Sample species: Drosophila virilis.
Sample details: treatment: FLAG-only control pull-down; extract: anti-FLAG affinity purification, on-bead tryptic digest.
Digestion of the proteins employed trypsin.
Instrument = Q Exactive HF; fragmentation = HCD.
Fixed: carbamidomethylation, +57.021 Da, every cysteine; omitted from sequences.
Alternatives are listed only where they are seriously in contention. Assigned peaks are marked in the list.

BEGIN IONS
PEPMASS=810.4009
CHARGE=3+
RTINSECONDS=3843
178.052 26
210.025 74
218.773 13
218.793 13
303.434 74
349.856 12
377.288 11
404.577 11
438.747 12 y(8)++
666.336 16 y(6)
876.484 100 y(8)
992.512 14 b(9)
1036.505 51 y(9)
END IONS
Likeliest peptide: ASDTLKTFQCQLCPIAFATEK
Estimated confidence: 0.60
Other candidates: another sequence or form (0.40)